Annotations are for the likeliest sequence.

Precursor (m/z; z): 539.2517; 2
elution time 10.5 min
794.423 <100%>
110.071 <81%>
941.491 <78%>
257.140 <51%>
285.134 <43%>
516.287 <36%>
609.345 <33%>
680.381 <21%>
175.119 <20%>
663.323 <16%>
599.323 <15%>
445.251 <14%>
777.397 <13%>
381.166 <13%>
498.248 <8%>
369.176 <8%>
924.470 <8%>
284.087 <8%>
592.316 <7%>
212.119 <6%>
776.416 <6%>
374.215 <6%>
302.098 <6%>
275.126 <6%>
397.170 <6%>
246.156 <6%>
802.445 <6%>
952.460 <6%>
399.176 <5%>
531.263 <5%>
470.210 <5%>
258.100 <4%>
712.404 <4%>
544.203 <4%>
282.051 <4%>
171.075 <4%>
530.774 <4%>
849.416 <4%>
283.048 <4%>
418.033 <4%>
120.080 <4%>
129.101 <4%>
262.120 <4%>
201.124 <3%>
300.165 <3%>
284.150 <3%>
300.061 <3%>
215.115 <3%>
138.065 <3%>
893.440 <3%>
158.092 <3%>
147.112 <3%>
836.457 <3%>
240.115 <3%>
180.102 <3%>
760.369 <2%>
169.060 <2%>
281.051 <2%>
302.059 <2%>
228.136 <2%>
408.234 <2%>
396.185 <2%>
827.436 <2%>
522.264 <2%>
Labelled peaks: 516.287 y5, 175.119 y1, 663.323 y6, 599.323 y6-CH4SO, 445.251 y4, 284.087 b3-H2O, 374.215 y3, 302.098 b3, 397.170 b4-H2O, 246.156 y2, 712.404 y7-CH4SO, 544.203 b5-H2O, 158.092 y1-NH3, 169.060 b2-H2O, 827.436 y8-CH4SO
Proposed peptides:
* EGDLM(+15.99)AAQAR	confident
Molecular formula: C42H72N14O17S; Calculated mass: 1076.4921 Da; Mass error: -3.0 ppm; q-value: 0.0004; From protein: Prelamin-A/C (LMNA, A0AAA9SIS5); Order not fixed by the main ion series: E1-D3

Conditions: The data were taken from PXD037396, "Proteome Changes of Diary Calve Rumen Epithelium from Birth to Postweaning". Sample organism: Bos taurus. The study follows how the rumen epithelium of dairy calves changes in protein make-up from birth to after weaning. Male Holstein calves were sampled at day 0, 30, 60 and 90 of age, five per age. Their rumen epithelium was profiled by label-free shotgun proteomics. Recorded for this sample: strain: Holstein; material: rumen epithelium. The protease used was trypsin. Precursors were fragmented using HCD; instrument: Q Exactive HF.